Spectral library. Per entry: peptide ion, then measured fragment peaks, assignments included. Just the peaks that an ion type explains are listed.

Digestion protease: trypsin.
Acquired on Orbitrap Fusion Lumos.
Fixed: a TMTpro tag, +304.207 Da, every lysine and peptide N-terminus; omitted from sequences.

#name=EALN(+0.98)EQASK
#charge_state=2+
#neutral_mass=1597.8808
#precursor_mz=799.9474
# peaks
  305.215=36 whole tag
  434.258=29 b1
  451.320=100 y1
  505.296=21 b2
  618.380=37 b3
  733.408=46 b4
  737.446=22 y4
  866.491=33 y5
  981.523=38 y6
  1094.615=19 y7
Probability correct: 99%

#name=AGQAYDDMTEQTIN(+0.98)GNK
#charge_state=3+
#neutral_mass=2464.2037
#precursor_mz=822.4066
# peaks
  305.213=11 whole tag
  376.253=7 b1
  394.126=16 internal-YDD
  451.319=31 y1
  561.331=30 b3
  565.365=12 y2
  615.345=6 b4-NH3
  622.384=31 y3
  632.368=60 b4
  719.398=6 y4-H2O
  720.385=10 y4-NH3
  737.410=100 y4
  795.434=25 b5
  850.498=23 y5
  910.456=28 b6
  951.550=10 y6
  1025.484=63 b7
  1156.534=24 b8
  1257.571=12 b9
  1386.619=21 b10
  1597.719=7 b12-H2O
Probability correct: 99%

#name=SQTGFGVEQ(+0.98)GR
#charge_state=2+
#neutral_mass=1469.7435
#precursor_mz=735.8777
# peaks
  175.119=30 y1
  215.114=26 y2-NH3
  232.140=100 y2
  305.215=30 whole tag
  361.183=100 y3
  392.246=50 b1
  490.225=14 y4
  520.306=35 b2
  621.352=43 b3
  646.314=28 y6
  678.373=32 b4
  726.873=52 precursor-H2O^2
  793.384=18 y7
  797.446=24 a5
  825.440=45 b5
  833.382=12 y8-NH3
  850.408=57 y8
  882.462=80 b6
  951.450=54 y9
  953.539=18 a7
  981.534=50 b7
  1062.483=12 y10-NH3
  1079.505=42 y10
  1110.577=49 b8
  1239.617=32 b9
  1279.601=15 b10-NH3
Probability correct: 99%

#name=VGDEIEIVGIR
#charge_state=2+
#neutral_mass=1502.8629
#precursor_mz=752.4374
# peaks
  271.176=6 y2-NH3
  288.203=4 y2
  305.214=22 whole tag
  328.198=16 y3-NH3
  345.224=16 y3
  376.287=23 a1
  404.283=44 b1
  415.183=4 internal-GDEI
  427.266=12 y4-NH3
  444.293=14 y4
  461.304=6 b2
  540.350=4 y5-NH3
  557.377=56 y5
  576.331=37 b3
  686.421=9 y6
  705.373=36 b4
  743.433=19 precursor-H2O^2
  790.459=4 a5
  799.503=37 y7
  818.456=22 b5
  910.538=8 y8-H2O
  919.501=6 a6
  928.545=100 y8
  947.499=75 b6
  1025.563=4 y9-H2O
  1026.546=5 y9-NH3
  1043.575=12 y9
  1060.584=29 b7
  1100.594=72 y10
  1159.652=12 b8
  1216.677=20 b9
Probability correct: 99%